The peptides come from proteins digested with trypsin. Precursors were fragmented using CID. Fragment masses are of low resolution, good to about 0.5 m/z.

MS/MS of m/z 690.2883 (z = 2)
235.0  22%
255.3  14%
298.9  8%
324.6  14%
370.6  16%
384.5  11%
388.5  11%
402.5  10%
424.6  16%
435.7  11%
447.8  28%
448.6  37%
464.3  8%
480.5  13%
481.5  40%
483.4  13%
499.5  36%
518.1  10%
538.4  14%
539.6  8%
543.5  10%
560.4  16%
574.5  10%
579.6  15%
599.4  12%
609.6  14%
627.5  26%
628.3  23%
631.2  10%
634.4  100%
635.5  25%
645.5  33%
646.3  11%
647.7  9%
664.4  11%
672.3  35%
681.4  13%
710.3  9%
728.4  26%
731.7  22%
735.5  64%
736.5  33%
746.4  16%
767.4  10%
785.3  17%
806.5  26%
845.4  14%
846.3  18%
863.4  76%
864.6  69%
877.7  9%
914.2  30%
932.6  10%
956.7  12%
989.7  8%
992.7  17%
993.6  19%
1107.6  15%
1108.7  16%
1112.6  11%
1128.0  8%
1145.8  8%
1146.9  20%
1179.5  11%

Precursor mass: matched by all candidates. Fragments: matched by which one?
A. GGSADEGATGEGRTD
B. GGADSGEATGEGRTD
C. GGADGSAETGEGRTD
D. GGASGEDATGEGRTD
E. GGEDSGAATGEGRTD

Final answer: A, GGSADEGATGEGRTD. Matched ions (b and y): 15 for A, 13 for B, 10 for C, 12 for D and 12 for E.

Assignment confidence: near certain
Ion assignments:
y2	235.0
b4-H2O	255.3
y4	448.6
b6-H2O	499.5
y5-NH3	560.4
b7	574.5
y6	634.4
y6+i	635.5
b8	645.5
precursor-H2O²⁺	681.4
b9-H2O	728.4
y7	735.5
y7+i	736.5
b9	746.4
y8	806.5
y9-H2O	845.4
y9	863.4
b11	932.6
b12	989.7
y10	992.7
y11	1107.6
b13	1145.8